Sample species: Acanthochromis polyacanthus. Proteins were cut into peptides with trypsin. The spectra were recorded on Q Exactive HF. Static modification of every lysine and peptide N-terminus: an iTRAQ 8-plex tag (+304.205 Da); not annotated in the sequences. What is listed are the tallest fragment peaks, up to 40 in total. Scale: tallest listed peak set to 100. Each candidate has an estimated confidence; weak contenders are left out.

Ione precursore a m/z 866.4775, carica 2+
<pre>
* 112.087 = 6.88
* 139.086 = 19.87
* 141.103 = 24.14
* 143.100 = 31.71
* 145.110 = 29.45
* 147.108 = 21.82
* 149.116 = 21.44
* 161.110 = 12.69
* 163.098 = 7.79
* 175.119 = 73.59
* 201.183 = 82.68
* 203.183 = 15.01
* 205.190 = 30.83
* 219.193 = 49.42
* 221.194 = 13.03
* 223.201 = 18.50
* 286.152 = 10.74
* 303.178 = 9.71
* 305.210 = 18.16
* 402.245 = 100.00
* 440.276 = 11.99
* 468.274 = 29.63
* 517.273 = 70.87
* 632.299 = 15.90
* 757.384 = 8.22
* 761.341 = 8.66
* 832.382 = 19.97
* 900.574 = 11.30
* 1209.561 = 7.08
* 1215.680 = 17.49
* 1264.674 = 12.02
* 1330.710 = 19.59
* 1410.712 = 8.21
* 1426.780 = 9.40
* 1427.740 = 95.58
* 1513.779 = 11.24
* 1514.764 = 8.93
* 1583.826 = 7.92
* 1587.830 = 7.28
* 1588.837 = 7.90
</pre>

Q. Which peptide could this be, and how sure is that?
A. YKAEDDVQR, almost certain

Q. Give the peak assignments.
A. 112.087 immonium R-NH3, 175.119 y1, 286.152 y2-NH3, 303.178 y2, 305.210 tag ion, 402.245 y3, 440.276 a1, 468.274 b1, 517.273 y4, 632.299 y5, 761.341 y6, 832.382 y7, 900.574 b2, 1215.680 b5, 1264.674 y8, 1330.710 b6

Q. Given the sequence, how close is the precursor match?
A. The computed m/z is 866.4779; the error is therefore -0.5 ppm.